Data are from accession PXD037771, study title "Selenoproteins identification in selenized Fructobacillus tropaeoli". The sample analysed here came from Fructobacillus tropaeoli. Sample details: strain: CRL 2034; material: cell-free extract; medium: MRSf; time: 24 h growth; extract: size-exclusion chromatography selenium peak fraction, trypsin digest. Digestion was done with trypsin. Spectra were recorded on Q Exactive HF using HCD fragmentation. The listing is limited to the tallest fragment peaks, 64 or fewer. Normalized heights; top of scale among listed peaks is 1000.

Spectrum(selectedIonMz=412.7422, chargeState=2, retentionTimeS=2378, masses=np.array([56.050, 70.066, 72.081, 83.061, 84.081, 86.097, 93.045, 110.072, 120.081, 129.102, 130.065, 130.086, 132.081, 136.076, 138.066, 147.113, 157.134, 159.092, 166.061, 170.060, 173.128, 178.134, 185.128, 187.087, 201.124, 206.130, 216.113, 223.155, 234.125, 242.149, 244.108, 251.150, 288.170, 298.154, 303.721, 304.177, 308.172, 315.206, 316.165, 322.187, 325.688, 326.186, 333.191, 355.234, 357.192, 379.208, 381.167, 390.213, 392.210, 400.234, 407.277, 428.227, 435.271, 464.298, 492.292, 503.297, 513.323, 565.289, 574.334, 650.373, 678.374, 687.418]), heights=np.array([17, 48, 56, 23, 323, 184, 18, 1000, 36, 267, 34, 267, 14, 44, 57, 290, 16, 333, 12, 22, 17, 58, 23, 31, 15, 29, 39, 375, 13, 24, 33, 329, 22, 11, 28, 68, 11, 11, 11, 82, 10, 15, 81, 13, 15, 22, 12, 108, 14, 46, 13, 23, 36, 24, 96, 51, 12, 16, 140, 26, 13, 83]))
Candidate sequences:
1. HLALGWK, probability 0.99
Elemental formula: C40H61N11O8
Error: -0.7 ppm
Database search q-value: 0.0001
Source protein: Transcription antitermination protein NusB (nusB, A0A3F3H2E3)
Organism: Fructobacillus tropaeoli
What each peak is: y1 = 147.113, y2 = 333.191, y3 = 390.213, y4 = 503.297, y5 = 574.334, y6 = 687.418, b2 = 251.150, b3 = 322.187, b4 = 435.271, b5 = 492.292, b6 = 678.374, y1-H2O = 129.102, y1-NH3 = 130.086, y2-NH3 = 316.165, b3-H2O = 304.177, a2 = 223.155, a4 = 407.277, a5 = 464.298, a6 = 650.373, internal-LA-CO = 157.134, internal-LA = 185.128, internal-GW-CO = 216.113, internal-ALG = 242.149, internal-GW = 244.108, internal-LALG = 355.234, internal-LGW = 357.192, internal-ALGW = 428.227, immonium K-NH3 = 84.081, immonium L/I = 86.097, immonium H = 110.072, immonium W = 159.092